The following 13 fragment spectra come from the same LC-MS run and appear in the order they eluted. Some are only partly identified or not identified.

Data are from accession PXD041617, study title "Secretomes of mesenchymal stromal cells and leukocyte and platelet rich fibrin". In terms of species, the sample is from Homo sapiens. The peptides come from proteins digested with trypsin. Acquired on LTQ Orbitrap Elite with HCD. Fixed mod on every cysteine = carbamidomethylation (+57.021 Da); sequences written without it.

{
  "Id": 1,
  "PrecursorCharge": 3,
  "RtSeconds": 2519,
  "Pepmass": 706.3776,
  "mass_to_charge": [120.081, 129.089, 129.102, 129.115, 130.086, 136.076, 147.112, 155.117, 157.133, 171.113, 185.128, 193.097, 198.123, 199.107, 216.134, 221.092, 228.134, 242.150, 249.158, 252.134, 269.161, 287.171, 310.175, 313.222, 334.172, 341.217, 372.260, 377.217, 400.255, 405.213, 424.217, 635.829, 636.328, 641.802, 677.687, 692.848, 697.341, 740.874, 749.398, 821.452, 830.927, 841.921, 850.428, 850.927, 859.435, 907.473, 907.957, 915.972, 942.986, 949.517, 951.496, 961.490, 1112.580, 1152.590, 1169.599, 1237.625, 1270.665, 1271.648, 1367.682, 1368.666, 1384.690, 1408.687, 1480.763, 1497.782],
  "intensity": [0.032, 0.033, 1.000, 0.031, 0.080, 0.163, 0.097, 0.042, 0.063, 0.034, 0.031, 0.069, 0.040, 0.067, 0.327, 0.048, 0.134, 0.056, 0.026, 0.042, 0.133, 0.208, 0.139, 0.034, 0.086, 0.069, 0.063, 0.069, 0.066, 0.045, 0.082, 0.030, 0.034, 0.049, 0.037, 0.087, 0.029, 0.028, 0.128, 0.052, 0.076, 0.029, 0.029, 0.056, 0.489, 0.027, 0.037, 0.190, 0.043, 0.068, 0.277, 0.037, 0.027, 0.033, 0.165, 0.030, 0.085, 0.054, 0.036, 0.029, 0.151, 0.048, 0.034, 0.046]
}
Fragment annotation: 129.102 [y1-H2O], 859.435 [y14²⁺], 216.134 [b2], 951.496 [y16²⁺], 287.171 [b3], 915.972 [y15²⁺], 1169.599 [y9], 136.076 [Imm-Y], 1384.690 [y11], 310.175 [y2], 228.134 [int. LN], 269.161 [b3-H2O], 749.398 [y12²⁺], 147.112 [y1], 692.848 [y11²⁺], 334.172 [int. IGY], 1270.665 [y10], 424.217 [y3], 130.086 [y1-NH3], 830.927 [y13²⁺], 193.097 [int. GY-CO], 949.517 [y7], 199.107 [b2-NH3], 400.255 [b4], 372.260 [a4], 157.133 [int. AI-CO], 850.927 [y14-NH3²⁺], 242.150 [int. QL], 821.452 [y6], 221.092 [int. GY], 1497.782 [y12], 405.213 [int. AIGY], 942.986 [y16-NH3²⁺], 198.123 [b2-H2O], 1367.682 [y11-NH3], 171.113 [int. IG], 313.222 [int. KAI], 1480.763 [y12-NH3], 636.328 [y10²⁺ isotope], 1152.590 [y9-NH3], 129.115 [Imm-R], 185.128 [int. AI], 635.829 [y10²⁺], 850.428 [y14-H2O²⁺], 740.874 [y12-NH3²⁺], 907.473 [y15-NH3²⁺], 1112.580 [y8]
Sequence: SKAIGYLNTGYQRQLNYK
Probability: 99%
Share of listed intensity explained: 88%
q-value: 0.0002
Order not fixed by the main ion series: S1-K2, R13-L15

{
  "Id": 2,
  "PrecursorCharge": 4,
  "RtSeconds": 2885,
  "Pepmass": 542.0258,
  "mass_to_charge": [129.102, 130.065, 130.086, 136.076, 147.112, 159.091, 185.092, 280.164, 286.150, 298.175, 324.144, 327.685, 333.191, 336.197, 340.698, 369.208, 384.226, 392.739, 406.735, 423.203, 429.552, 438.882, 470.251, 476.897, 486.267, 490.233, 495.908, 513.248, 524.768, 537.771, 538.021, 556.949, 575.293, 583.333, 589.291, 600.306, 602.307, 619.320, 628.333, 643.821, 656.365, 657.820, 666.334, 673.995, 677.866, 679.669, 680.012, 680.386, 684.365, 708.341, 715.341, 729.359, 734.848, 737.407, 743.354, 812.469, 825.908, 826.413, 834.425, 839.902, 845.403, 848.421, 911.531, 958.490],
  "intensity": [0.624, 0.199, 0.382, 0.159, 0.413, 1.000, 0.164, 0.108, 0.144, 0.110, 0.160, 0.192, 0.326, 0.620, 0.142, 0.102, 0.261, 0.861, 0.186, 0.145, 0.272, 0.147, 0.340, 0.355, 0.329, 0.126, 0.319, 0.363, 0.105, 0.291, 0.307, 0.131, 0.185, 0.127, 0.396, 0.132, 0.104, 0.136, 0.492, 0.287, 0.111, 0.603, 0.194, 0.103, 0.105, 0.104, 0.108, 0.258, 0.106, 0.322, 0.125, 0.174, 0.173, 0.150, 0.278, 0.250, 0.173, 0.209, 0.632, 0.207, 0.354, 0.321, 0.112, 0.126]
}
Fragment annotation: 159.091 [Imm-W], 834.425 [y7-NH3], 129.102 [y1-H2O], 657.820 [b10²⁺], 628.333 [y10-H2O²⁺], 147.112 [y1], 589.291 [b9²⁺], 130.086 [y1-NH3], 476.897 [b11³⁺], 470.251 [y3], 486.267 [b4], 333.191 [y2], 848.421 [b14²⁺], 495.908 [b12³⁺], 538.021 [precursor-NH3⁴⁺ isotope], 537.771 [precursor-NH3⁴⁺], 743.354 [b12²⁺], 680.386 [y5], 839.902 [b14-NH3²⁺], 729.359 [b6], 734.848 [b12-NH3²⁺], 324.144 [int. HW], 136.076 [Imm-Y], 737.407 [y6], 438.882 [b10³⁺], 286.150 [b2], 340.698 [y5²⁺], 583.333 [y4], 524.768 [b8²⁺], 369.208 [y6²⁺]
Sequence: [+42.0106]-SRLSWGYREHNGPIHWK
Probability: 99%
Share of listed intensity explained: 57%
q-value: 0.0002
Order not fixed by the main ion series: S1-R2, L3-S4, W5-G6, Y7-R8

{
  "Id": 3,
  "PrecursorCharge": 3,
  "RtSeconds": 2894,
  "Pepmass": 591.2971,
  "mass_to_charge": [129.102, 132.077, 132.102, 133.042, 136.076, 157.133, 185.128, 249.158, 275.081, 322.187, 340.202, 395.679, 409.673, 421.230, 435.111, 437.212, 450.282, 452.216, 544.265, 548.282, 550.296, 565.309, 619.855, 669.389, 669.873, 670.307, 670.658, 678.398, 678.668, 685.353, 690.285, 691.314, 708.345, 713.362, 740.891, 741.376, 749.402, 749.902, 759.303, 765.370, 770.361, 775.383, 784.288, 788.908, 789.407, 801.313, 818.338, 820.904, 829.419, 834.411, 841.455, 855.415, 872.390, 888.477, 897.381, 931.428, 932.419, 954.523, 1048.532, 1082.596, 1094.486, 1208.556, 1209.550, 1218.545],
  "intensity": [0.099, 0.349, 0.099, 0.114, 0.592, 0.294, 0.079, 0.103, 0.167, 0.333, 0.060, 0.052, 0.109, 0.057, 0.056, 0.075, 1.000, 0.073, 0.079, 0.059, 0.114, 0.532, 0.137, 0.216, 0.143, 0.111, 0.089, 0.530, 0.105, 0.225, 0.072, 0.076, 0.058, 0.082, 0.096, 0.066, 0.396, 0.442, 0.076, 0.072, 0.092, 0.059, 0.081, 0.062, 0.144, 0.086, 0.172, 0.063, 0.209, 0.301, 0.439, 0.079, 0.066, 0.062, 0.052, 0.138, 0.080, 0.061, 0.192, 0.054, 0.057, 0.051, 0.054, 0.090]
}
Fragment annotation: 450.282 [y3], 136.076 [Imm-Y], 565.309 [y4], 678.398 [y5], 749.902 [y11²⁺ isotope], 841.455 [y6], 749.402 [y11²⁺], 669.389 [y10²⁺], 829.419 [y12²⁺], 818.338 [b6], 275.081 [b2], 931.428 [b7], 619.855 [y9²⁺], 133.042 [Imm-C(cam)], 409.673 [b6²⁺], 129.102 [y1-H2O], 740.891 [y11-NH3²⁺], 801.313 [b6-NH3], 544.265 [int. CVRQ], 690.285 [b5], 820.904 [y12-NH3²⁺], 548.282 [y4-NH3], 1094.486 [b8], 421.230 [y6²⁺], 435.111 [b3], 1082.596 [y8]
Sequence: NCCVRQLYIDFRK
Probability: 99%
Share of listed intensity explained: 58%
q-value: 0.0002
Order not fixed by the main ion series: F11-K13

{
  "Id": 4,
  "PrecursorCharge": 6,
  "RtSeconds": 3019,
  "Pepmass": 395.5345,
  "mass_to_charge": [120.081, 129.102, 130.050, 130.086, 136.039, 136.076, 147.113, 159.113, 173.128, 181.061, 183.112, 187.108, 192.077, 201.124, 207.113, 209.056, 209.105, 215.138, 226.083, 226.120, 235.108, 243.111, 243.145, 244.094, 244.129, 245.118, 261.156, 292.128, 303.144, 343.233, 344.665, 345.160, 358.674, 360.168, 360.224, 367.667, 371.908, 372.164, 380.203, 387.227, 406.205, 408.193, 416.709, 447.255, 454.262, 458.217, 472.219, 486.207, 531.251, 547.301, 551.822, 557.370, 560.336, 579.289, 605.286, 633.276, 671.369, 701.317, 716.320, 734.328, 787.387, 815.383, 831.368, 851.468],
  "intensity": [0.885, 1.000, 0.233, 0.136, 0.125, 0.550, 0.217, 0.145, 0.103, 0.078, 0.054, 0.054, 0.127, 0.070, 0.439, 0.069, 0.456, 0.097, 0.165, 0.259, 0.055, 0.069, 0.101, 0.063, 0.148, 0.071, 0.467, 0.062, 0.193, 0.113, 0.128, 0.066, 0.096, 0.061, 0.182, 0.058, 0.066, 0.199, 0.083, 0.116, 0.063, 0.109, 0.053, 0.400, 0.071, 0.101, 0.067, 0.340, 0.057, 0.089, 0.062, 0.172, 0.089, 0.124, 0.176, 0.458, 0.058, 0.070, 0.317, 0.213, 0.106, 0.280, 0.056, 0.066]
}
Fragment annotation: 129.102 [y1-H2O], 120.081 [Imm-F], 136.076 [Imm-Y], 261.156 [y2], 633.276 [b6], 209.105 [b2], 447.255 [y4], 486.207 [b5], 716.320 [b7-H2O], 815.383 [b8-H2O], 147.113 [y1], 734.328 [b7], 372.164 [b3], 360.224 [y3], 605.286 [a6], 226.083 [int. NE-H2O], 244.129 [y2-NH3], 159.113 [int. SV-CO], 130.086 [y1-NH3], 408.193 [b8-H2O²⁺], 173.128 [int. TV-CO], 243.145 [y2-H2O], 458.217 [a5], 560.336 [y5], 547.301 [y9²⁺], 201.124 [int. TV], 472.219 [b9-H2O²⁺], 851.468 [y7], 406.205 [int. NKY], 244.094 [int. NE], 292.128 [int. YQ], 367.667 [b7²⁺], 671.369 [y6-NH3], 183.112 [int. TV-H2O], 187.108 [int. SV]
Sequence: AHYGGFTVQNEANKYQISVNK
Probability: 99%
Share of listed intensity explained: 71%
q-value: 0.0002
Order not fixed by the main ion series: A1-H2, V8-A12, N13-K14, Y15-Q16

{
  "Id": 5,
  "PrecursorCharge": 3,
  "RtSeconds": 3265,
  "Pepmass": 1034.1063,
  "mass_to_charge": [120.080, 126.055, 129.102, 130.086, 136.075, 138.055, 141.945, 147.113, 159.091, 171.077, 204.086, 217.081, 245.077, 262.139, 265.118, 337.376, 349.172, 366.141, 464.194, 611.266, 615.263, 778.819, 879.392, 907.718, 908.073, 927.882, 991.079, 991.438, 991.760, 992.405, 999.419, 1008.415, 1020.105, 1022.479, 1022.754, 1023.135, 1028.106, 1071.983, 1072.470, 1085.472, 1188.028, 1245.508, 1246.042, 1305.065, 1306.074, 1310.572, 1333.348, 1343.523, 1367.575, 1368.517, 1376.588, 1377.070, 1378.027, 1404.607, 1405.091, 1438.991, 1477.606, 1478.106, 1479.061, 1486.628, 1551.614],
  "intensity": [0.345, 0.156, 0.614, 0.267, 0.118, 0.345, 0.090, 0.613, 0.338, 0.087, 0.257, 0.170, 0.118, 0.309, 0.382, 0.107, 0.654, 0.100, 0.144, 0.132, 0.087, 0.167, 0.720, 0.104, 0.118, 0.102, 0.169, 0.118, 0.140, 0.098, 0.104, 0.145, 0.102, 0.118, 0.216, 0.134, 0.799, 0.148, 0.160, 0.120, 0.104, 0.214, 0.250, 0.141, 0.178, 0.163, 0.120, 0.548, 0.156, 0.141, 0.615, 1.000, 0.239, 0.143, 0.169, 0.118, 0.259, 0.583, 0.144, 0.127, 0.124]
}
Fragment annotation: 1028.106 [precursor-H2O³⁺], 879.392 [y15²⁺], 349.172 [y3], 1376.588 [b24²⁺], 129.102 [y1-H2O], 147.113 [y1], 1478.106 [b26²⁺ isotope], 1343.523 [b12], 265.118 [a2], 120.080 [Imm-F], 159.091 [Imm-W], 262.139 [y2], 130.086 [y1-NH3], 1477.606 [b26²⁺], 1245.508 [y11], 217.081 [int. SE], 778.819 [b14²⁺], 1310.572 [y23²⁺], 1367.575 [b24-H2O²⁺], 1071.983 [y19²⁺], 1008.415 [b17²⁺], 464.194 [y4], 1404.607 [y25²⁺], 611.266 [y5], 1085.472 [y10], 136.075 [Imm-Y], 999.419 [b17-H2O²⁺]
Sequence: EYSTCTSEGRGDGRLWCATTSNFDSDK
Probability: 90%
Share of listed intensity explained: 61%
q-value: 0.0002
Order not fixed by the main ion series: E1-Y2, S3-T4, C5-E8, G9-D12, G13-R14, L15-W16, A18-N22

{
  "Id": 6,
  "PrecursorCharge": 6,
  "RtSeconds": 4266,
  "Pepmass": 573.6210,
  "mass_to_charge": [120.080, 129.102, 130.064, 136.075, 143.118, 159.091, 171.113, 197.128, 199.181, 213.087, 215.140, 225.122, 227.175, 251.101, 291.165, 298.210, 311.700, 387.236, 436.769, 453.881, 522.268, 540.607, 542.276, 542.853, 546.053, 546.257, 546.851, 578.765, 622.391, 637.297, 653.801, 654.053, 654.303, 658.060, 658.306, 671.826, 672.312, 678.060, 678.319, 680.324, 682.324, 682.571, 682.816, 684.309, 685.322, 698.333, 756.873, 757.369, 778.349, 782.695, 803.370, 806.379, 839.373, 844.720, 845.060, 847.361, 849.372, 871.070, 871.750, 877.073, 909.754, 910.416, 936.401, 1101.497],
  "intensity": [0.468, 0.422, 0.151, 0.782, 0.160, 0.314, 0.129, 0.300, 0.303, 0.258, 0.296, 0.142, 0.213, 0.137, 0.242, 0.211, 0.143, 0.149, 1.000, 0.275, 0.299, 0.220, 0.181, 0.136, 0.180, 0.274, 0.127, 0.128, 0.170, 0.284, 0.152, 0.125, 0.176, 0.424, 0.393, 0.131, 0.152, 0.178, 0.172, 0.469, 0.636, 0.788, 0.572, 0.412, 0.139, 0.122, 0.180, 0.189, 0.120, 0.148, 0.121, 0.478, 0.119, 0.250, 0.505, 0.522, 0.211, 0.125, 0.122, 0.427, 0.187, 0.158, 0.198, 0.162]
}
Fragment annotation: 845.060 [y22³⁺ isotope], 806.379 [y21³⁺], 680.324 [y12²⁺], 120.080 [Imm-F], 877.073 [y23³⁺], 129.102 [y1-H2O], 199.181 [a2], 453.881 [y12³⁺], 844.720 [y22³⁺], 291.165 [y3], 227.175 [b2], 298.210 [b3], 542.276 [y5], 622.391 [b7-H2O], 782.695 [y20³⁺]
Sequence: LLAVAATAPPDAPNREEVFDERAANFENHSGK
Probability: 90%
Share of listed intensity explained: 27%
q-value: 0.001
Order not fixed by the main ion series: V4-P9, P13-D20, E21-E27, N28-H29, S30-K32

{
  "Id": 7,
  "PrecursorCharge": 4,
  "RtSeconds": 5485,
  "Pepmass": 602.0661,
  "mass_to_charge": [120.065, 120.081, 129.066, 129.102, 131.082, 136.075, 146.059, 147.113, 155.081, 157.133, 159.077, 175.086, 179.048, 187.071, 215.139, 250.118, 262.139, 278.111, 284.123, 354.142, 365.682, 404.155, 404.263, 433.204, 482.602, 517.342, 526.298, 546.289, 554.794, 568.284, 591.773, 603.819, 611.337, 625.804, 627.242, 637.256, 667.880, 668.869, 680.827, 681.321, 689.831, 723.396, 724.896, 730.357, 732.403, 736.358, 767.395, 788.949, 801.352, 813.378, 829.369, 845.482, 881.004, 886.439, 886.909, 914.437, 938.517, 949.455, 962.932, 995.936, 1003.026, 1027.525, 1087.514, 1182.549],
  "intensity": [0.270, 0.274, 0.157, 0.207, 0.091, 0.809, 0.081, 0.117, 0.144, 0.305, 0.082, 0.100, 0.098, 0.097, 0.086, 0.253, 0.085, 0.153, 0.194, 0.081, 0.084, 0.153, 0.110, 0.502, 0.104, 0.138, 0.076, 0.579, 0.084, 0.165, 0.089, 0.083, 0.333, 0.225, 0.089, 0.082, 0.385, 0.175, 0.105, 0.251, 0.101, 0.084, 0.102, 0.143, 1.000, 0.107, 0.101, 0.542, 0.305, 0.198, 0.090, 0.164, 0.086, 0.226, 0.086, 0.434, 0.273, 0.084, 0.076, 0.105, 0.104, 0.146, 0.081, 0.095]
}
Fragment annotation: 732.403 [y12²⁺], 546.289 [y9-NH3²⁺], 788.949 [y13²⁺], 667.880 [y11²⁺], 611.337 [y10²⁺], 938.517 [y16²⁺], 129.102 [y1-H2O], 845.482 [y14²⁺], 129.066 [b2], 147.113 [y1], 1003.026 [y17²⁺], 829.369 [b9], 627.242 [b7-H2O], 881.004 [y15²⁺], 723.396 [y12-H2O²⁺], 554.794 [y9²⁺], 526.298 [y13³⁺]
Sequence: GAGTNEDALIEILTTRTSRQMK
Probability: 99%
Share of listed intensity explained: 36%
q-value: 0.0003
Order not fixed by the main ion series: G1-A2, G3-N5, T14-M21

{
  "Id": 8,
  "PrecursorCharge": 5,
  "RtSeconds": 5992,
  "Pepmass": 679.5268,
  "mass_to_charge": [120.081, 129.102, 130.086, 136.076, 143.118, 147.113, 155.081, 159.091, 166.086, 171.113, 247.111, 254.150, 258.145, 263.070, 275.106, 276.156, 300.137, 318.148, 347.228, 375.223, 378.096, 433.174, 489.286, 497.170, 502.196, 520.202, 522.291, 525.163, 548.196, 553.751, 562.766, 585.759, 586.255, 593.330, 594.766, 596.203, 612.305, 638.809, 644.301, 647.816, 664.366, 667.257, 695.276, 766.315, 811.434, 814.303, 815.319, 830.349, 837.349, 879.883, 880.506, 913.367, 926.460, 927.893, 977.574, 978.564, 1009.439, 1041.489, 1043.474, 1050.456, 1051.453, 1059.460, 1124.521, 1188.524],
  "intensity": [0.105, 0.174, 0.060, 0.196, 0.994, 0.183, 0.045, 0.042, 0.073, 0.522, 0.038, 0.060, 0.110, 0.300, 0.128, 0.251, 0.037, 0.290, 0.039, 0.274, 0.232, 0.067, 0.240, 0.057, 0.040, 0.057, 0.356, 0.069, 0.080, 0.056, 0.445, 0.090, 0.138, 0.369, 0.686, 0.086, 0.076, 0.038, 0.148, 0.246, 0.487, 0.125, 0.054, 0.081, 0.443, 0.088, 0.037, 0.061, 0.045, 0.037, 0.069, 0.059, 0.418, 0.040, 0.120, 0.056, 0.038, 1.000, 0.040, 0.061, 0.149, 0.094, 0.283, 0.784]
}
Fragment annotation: 489.286 [y9²⁺], 136.076 [Imm-Y], 147.113 [y1], 129.102 [y1-H2O], 977.574 [y9], 1059.460 [b17²⁺], 880.506 [y8], 1050.456 [b17-H2O²⁺], 130.086 [y1-NH3], 347.228 [y3]
Sequence: VKMDCQECPEGYRVTYTPMAPGSYLISIK
Probability: 60%
Further peaks fit a co-eluting peptide: AVM[+15.9949]DDFAAFVEK (2+), giving 171.113 [b2], 276.156 [y2], 318.148 [b3], 375.223 [y3], 433.174 [b4], 522.291 [y4], 593.330 [y5], 664.366 [y6], 811.434 [y7], 926.460 [y8], 1041.489 [y9], 1188.524 [y10]

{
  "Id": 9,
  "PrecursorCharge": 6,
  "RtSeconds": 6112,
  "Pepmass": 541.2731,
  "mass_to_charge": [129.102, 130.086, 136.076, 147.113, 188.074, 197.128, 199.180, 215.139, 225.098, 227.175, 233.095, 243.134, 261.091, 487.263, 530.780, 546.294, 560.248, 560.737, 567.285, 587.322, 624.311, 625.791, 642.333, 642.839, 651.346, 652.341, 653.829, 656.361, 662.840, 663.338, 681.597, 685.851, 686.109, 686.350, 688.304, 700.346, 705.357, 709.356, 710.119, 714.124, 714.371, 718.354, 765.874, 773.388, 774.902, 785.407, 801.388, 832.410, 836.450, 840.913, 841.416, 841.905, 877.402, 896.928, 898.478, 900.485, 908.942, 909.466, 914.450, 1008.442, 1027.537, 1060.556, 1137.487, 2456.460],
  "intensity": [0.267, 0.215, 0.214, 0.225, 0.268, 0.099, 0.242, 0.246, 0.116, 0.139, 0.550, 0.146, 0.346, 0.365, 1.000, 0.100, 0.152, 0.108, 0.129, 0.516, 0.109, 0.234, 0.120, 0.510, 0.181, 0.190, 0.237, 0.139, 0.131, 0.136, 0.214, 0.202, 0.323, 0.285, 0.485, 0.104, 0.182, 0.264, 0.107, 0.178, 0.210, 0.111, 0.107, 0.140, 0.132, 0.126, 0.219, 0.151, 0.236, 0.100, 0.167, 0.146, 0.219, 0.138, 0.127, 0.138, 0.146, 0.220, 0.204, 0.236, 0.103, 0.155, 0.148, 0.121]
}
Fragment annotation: 530.780 [y8²⁺], 233.095 [a2], 587.322 [y9²⁺], 642.839 [y10-NH3²⁺], 487.263 [y7²⁺], 261.091 [b2], 129.102 [y1-H2O], 836.450 [y6], 147.113 [y1], 130.086 [y1-NH3], 136.076 [Imm-Y], 705.357 [y5-H2O], 651.346 [y10²⁺], 841.416 [b15-NH3²⁺ isotope], 1060.556 [y8], 560.248 [b5], 773.388 [y12²⁺], 567.285 [y4], 700.346 [y11-NH3²⁺], 840.913 [b15-NH3²⁺]
Sequence: MEEIGRISIEMHGTLEDQLSHLRQYEK
Probability: 90%
Share of listed intensity explained: 42%
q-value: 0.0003
Order not fixed by the main ion series: M1-E2, E3-G5, R6-L15, E16-D17, L22-R23, Q24-E26

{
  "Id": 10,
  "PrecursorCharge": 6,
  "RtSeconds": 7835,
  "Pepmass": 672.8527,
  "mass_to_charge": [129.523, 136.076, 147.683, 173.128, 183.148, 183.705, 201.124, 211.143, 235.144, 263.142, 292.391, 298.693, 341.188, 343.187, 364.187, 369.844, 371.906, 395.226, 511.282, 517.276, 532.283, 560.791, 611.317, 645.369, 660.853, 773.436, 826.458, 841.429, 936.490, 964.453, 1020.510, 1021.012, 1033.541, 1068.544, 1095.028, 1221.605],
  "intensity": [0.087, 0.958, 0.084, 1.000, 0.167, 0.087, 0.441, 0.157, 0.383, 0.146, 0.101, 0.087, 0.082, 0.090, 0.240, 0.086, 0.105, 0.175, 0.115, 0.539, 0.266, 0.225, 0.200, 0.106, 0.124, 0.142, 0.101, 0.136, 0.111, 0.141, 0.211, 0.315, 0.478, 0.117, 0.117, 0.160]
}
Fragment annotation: 173.128 [a2], 136.076 [Imm-Y], 517.276 [y8²⁺], 1033.541 [y8], 201.124 [b2], 532.283 [y4], 364.187 [b3], 560.791 [y9²⁺], 611.317 [y10²⁺], 395.226 [y3], 183.148 [int. IP-CO], 1221.605 [y10], 211.143 [int. IP], 773.436 [y6], 660.853 [y11²⁺], 936.490 [y7], 645.369 [y5]
Sequence: SLYVSATVILHSGSDMVQAERSGIPIVTSPYQIHFTK
Probability: 90%
Share of listed intensity explained: 68%
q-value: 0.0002
Order not fixed by the main ion series: S1-L2, V4-I26, F35-K37

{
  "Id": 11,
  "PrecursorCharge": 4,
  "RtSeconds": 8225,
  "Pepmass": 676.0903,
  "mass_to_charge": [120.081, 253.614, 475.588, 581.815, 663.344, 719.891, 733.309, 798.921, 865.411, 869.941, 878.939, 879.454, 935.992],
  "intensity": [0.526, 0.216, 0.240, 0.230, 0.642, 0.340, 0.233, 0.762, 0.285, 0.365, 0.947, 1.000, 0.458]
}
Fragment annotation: 878.939 [y15²⁺], 798.921 [y14²⁺], 663.344 [y11²⁺], 120.081 [Imm-F], 869.941 [y15-H2O²⁺], 719.891 [y12²⁺], 733.309 [b7], 581.815 [y10²⁺]
Sequence: ENAEAAFVICGTLYVVYNTRPASR
Probability: 90%
Share of listed intensity explained: 65%
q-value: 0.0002
Order not fixed by the main ion series: E1-F7, V8-I9, G11-T12, V15-R24

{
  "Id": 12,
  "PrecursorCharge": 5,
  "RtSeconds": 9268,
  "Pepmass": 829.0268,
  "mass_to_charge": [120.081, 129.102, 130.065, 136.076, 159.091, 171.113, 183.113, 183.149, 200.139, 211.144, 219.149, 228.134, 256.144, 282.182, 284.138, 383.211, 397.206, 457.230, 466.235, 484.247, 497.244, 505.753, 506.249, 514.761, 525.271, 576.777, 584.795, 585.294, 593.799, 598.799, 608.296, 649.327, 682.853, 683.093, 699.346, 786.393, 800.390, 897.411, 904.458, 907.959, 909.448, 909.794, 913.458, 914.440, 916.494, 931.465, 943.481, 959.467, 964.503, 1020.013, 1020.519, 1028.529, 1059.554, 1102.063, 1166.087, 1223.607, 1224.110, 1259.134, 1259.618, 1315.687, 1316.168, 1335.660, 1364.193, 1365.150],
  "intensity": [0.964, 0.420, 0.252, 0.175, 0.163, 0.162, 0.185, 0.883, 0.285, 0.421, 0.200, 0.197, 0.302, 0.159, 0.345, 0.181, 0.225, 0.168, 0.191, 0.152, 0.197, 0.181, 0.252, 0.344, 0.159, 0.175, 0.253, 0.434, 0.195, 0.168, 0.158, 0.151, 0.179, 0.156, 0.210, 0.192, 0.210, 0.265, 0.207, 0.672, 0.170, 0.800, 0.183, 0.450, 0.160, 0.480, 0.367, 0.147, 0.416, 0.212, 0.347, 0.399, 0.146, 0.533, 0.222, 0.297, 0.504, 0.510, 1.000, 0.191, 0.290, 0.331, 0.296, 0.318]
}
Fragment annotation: 120.081 [Imm-F], 183.149 [int. PI-CO], 909.794 [y23³⁺], 907.959 [y15²⁺], 1102.063 [y18²⁺], 1259.134 [y21²⁺], 1224.110 [y20²⁺ isotope], 931.465 [b8], 914.440 [b8-NH3], 211.144 [int. PI], 129.102 [y1-H2O], 964.503 [y16²⁺], 943.481 [y24³⁺], 1020.519 [y17-NH3²⁺ isotope], 284.138 [int. PW], 514.761 [b9²⁺], 1335.660 [y10], 256.144 [int. PW-CO], 1223.607 [y20²⁺], 1364.193 [y23²⁺], 200.139 [a2], 506.249 [b9-NH3²⁺], 397.206 [int. PIAD], 1166.087 [y19²⁺], 1020.013 [y17-NH3²⁺], 699.346 [b12-NH3²⁺], 800.390 [b7-NH3], 228.134 [b2], 786.393 [y12²⁺], 466.235 [b8²⁺], 913.458 [b8-H2O], 505.753 [b9-H2O²⁺], 383.211 [int. PWV], 136.076 [Imm-Y], 457.230 [b8-H2O²⁺], 598.799 [b10-H2O²⁺], 159.091 [Imm-W], 171.113 [int. LG], 282.182 [int. PIA], 525.271 [int. PIADQ], 1059.554 [y8]
Sequence: QVFKAENNPWVTPIADQFQLGVSHVFEYIRSETYK
Probability: 90%
Share of listed intensity explained: 70%
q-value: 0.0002
Order not fixed by the main ion series: Q1-V2, F3-N8, W10-V11, P13-I14, F18-Q19, G21-S23, H24-V25, F26-E27, Y28-K35

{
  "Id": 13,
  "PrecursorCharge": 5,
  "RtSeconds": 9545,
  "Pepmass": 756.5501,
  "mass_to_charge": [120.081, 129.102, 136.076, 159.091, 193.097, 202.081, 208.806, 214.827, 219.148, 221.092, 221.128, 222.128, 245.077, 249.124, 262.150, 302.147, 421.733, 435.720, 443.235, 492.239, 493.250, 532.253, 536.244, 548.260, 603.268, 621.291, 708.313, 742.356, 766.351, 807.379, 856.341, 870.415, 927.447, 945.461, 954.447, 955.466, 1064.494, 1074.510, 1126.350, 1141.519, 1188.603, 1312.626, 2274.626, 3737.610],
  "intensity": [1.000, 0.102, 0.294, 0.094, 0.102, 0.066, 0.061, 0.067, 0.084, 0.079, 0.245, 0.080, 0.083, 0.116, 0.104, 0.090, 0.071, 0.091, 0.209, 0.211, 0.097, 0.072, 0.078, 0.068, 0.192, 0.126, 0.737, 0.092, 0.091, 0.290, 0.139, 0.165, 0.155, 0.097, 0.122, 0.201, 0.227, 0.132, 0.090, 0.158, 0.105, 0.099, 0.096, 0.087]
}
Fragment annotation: 120.081 [Imm-F], 136.076 [Imm-Y], 443.235 [y4], 955.466 [b9-H2O], 603.268 [y5], 870.415 [y8], 927.447 [y9], 1074.510 [b10], 193.097 [a2], 159.091 [Imm-W], 435.720 [y8²⁺], 221.092 [b2]
Sequence: GYIPVEGAWTFGQTMYTDADECVIFGPGLCPNGR
Probability: 60%